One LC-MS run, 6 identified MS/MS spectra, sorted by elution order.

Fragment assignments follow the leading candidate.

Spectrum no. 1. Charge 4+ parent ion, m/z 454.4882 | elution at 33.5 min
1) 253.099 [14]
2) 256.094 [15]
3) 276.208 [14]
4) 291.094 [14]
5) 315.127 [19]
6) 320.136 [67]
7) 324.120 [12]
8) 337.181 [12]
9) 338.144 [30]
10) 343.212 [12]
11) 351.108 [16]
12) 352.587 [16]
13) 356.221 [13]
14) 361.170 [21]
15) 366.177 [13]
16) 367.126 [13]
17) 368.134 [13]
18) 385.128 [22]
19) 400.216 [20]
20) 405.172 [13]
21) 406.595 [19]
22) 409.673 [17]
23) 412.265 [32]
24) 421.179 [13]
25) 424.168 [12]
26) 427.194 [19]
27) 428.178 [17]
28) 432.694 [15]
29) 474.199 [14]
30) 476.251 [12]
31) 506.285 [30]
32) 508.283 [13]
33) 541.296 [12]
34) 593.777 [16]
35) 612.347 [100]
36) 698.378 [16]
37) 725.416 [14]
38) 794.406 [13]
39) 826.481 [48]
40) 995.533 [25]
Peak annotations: 412.265 -> y3 +HKK | 612.347 -> y5 +AE | 826.481 -> y7 +TI | 506.285 -> y9++ +AN | 315.127 -> b3 +QAD | 698.378 -> y13-H2O++ | 385.128 -> b4-NH3 | 320.136 -> internal AEH-H2O | 338.144 -> internal AEH
Candidate: QADSAFALANTIAEHKK (very likely)

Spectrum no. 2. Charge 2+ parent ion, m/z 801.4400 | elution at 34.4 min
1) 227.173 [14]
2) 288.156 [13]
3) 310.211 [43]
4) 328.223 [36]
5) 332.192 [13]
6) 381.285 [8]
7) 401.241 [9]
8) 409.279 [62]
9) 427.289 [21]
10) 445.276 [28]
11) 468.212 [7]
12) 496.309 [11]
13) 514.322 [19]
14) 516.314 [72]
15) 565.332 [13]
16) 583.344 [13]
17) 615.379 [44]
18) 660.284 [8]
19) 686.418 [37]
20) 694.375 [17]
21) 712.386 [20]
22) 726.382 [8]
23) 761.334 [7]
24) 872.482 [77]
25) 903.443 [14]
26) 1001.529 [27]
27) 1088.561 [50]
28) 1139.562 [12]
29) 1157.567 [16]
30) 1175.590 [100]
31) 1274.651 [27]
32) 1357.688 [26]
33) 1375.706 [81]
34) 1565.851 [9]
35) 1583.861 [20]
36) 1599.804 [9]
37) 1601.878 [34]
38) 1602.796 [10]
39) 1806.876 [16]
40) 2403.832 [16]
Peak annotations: 332.192 -> y3 +NAK | 445.276 -> y4 +L | 516.314 -> y5 +A | 615.379 -> y6 +V | 686.418 -> y7 +A | 872.482 -> y9 +GE | 1001.529 -> y10 +E | 1088.561 -> y11 +S | 1175.590 -> y12 +S | 1274.651 -> y13 +V | 1375.706 -> y14 +T | 227.173 -> b2 +LI | 328.223 -> b3 +T | 427.289 -> b4 +V | 514.322 -> b5 +S | 1157.567 -> y12-H2O | 1357.688 -> y14-H2O | 310.211 -> b3-H2O | 409.279 -> b4-H2O | 496.309 -> b5-H2O | 583.344 -> b6-H2O | 712.386 -> b7-H2O | 1601.878 -> parent | 288.156 -> internal TVS | 401.241 -> internal ITVS
Candidate: LITVSSEGEAVALNAK (near certain)

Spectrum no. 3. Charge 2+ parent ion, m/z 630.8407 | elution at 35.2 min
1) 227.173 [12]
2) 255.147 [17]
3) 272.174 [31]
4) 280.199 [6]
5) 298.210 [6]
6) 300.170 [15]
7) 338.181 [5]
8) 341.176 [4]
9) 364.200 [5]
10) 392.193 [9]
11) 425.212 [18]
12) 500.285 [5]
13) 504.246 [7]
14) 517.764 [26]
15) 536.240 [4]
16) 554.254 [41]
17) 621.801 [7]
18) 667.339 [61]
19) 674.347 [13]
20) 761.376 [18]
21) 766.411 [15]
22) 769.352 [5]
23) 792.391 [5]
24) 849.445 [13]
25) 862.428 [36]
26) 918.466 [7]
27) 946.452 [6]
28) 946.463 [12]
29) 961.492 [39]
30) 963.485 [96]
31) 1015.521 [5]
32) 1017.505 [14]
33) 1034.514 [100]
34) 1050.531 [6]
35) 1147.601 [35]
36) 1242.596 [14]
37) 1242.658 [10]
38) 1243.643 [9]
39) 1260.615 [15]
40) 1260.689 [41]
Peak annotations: 849.445 -> y8 | 963.485 -> y9 +N | 1034.514 -> y10 +A | 517.764 -> y10++ | 1147.601 -> y11 +L | 227.173 -> b2 +LL | 298.210 -> b3 +A | 946.452 -> y9-NH3 | 1017.505 -> y10-NH3 | 280.199 -> b3-H2O | 1260.689 -> parent
Candidate: LLANRLGSGGM[Oxidation]R (very likely)
Likely co-fragmented peptide: WLVTSGLNAGDK, charge 2, m/z 630.83; its peaks: 300.170 -> b2 | 500.285 -> b4 | 674.347 -> y7 | 761.376 -> y8 | 862.428 -> y9 | 961.492 -> y10

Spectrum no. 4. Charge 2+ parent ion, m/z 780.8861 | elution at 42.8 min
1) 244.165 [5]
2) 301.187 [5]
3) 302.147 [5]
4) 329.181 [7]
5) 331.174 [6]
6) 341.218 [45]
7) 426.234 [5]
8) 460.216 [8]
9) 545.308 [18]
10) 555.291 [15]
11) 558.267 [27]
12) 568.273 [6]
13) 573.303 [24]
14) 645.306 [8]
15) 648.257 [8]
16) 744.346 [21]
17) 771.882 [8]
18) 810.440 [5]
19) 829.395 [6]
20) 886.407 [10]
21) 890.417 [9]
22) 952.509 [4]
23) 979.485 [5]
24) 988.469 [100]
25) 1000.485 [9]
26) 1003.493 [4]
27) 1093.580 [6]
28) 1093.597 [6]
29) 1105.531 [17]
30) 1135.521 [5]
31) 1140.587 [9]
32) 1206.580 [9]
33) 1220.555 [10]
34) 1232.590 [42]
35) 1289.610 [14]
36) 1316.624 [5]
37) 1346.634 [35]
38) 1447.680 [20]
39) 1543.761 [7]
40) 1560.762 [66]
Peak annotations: 244.165 -> y2 +PK | 341.218 -> y3 +P | 558.267 -> y5 +GC[Carbamidomethyl] | 744.346 -> y6 +W | 988.469 -> y8 +PF | 568.273 -> y9++ +F | 1232.590 -> y10 +P | 1289.610 -> y11 +G | 645.306 -> y11++ | 1346.634 -> y12 +G | 1447.680 -> y13 +T | 329.181 -> b4 | 426.234 -> b5 +P | 573.303 -> b6 +F | 1003.493 -> b9 +PFW | 1220.555 -> b11 +GC[Carbamidomethyl] | 555.291 -> b6-H2O | 301.187 -> a4 | 545.308 -> a6 | 771.882 -> parent-H2O++ | 1560.762 -> parent | 302.147 -> internal GPF | 648.257 -> internal PFWGC[Carbamidomethyl]
Candidate: LTGGPFPFWGC[Carbamidomethyl]PPK (near certain)

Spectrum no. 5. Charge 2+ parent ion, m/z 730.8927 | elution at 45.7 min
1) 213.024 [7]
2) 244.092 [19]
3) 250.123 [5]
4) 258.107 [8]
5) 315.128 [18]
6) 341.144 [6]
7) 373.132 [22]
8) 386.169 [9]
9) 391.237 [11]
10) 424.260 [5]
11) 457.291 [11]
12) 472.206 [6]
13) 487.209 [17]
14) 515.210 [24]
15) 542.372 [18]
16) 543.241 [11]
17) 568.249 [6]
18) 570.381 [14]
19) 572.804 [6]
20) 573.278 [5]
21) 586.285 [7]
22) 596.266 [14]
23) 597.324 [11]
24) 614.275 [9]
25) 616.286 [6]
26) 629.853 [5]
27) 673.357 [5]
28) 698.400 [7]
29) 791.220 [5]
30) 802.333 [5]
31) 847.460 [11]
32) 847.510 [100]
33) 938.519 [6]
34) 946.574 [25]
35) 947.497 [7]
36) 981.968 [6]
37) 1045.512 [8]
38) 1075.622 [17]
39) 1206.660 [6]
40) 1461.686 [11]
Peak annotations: 391.237 -> y3 +LMK | 847.510 -> y7 | 424.260 -> y7++ | 946.574 -> y8 +V | 1075.622 -> y9 +E | 258.107 -> b3 +AAD | 315.128 -> b4 +G | 386.169 -> b5 +A | 515.210 -> b6 +E | 614.275 -> b7 +V | 596.266 -> b7-H2O | 586.285 -> a7 | 244.092 -> internal ADG | 373.132 -> internal DGAE
Candidate: AADGAEVPIFVLMK (very likely)

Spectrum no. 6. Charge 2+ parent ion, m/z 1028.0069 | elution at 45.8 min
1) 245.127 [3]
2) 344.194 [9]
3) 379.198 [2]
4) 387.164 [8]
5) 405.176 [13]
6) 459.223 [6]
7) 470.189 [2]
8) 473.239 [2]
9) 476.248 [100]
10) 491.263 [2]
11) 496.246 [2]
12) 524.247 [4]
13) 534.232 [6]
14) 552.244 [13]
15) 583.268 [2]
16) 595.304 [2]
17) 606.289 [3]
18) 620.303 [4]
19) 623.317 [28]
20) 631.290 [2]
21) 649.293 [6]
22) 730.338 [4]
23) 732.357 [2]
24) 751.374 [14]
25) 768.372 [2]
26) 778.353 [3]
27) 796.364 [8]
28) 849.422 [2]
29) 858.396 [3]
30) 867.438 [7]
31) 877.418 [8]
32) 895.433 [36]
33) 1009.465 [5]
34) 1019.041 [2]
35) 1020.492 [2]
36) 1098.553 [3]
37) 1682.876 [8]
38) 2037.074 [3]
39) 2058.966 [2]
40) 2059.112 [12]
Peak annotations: 496.246 -> y4 | 595.304 -> y5 +V | 1098.553 -> y10 | 1682.876 -> y15 | 470.189 -> b5 | 583.268 -> b6 +I | 730.338 -> b7 +F | 858.396 -> b8 +Q
Candidate: DADAPIFQVADFGLVADYK (very likely)

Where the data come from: The sample was taken from Caulobacter vibrioides NA1000. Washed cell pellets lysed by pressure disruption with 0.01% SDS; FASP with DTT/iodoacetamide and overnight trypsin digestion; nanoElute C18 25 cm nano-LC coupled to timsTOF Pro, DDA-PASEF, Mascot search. Recorded for this sample: strain: NA1000; material: whole cells. Digest: trypsin. The instrument was timsTOF Pro.